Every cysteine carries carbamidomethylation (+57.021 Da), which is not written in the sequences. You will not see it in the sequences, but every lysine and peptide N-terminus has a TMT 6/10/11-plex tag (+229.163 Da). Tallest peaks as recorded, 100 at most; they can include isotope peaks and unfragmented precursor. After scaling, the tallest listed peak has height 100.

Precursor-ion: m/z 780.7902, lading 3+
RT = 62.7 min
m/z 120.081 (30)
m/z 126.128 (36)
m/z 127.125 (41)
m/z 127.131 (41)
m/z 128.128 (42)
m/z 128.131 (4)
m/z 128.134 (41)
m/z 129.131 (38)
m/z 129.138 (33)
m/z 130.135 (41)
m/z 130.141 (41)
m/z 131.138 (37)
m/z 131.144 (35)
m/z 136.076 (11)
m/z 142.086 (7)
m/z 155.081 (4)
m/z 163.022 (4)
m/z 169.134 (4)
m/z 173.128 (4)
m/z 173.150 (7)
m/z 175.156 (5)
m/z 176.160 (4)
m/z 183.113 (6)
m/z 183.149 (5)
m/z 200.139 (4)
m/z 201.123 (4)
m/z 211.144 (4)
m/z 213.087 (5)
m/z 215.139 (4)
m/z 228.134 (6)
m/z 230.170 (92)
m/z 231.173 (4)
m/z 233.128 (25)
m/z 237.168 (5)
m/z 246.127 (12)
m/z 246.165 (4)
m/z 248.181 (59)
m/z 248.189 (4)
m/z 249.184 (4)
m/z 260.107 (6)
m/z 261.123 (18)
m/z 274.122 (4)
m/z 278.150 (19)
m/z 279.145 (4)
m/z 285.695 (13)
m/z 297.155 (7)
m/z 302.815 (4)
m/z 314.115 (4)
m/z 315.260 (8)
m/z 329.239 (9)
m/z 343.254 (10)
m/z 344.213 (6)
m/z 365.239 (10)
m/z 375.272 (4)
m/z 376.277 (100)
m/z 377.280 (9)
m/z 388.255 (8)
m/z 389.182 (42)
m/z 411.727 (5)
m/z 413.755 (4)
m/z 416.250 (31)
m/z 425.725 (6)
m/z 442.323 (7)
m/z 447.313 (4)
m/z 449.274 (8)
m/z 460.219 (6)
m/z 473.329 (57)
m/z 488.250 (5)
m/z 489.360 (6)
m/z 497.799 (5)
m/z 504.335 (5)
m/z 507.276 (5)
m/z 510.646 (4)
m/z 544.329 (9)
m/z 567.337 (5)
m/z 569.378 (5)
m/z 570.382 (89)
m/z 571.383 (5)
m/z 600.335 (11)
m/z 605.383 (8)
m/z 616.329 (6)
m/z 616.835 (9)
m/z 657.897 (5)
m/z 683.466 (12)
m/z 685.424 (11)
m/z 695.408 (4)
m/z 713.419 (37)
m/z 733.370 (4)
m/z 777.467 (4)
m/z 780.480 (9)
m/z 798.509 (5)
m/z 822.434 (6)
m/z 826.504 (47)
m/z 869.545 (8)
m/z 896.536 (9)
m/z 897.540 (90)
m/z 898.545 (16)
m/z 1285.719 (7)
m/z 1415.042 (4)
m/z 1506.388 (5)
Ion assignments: 376.277 y1 +K, 473.329 y2 +P, 237.168 y2++, 570.382 y3 +P, 285.695 y3++, 683.466 y4 +I, 416.250 b1 +W, 600.335 b3 +PS, 713.419 b4 +L, 826.504 b5 +L, 897.540 b6 +A, 1285.719 b9 +PYQ, 695.408 b4-H2O, 388.255 a1, 685.424 a4, 798.509 a5, 869.545 a6, 173.128 SL-CO internal, 183.113 SL-H2O internal, 183.149 IP-CO internal, 200.139 QV-CO internal, 201.123 SL internal, 211.144 IP internal, 228.134 QV internal, 233.128 PY-CO internal, 246.127 CI-CO internal, 260.107 VC internal, 261.123 PY internal, 274.122 CI internal, 389.182 PYQ internal, 460.219 APYQ internal, 488.250 PYQV internal, 136.076 imm. Y, 230.170 cleaved tag, 126.128 reporter ion, 127.125 reporter ion, 127.131 reporter ion, 128.128 reporter ion, 128.131 reporter ion, 128.134 reporter ion, 129.131 reporter ion, 129.138 reporter ion, 130.135 reporter ion, 130.141 reporter ion, 131.138 reporter ion, 131.144 reporter ion, 231.173 cleaved tag 13C, 377.280 y1 13C, 571.383 y3 13C, 898.545 b6 13C
Ranked matches: {"WPSLLAPYQVCIIPPK": "confident, 99%"}
Modifications: only the fixed ones | Formula: C107[13C]8H180N22[15N]2O25S | Monoisotopic mass: 2339.3481 Da | Bonds covered: 10 of 15 | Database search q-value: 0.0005 | Source protein: Probable proline--tRNA ligase, mitochondrial (Pars2, Q5M7W7) | Order not shown by the fragments: P2-S3, P7-Q9, V10-I12

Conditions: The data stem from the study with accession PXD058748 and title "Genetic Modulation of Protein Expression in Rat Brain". Source organism: Rattus norvegicus. Recorded for this sample: material: whole brain. The sample was digested using trypsin. Instrument: Orbitrap Fusion (fragmentation by HCD).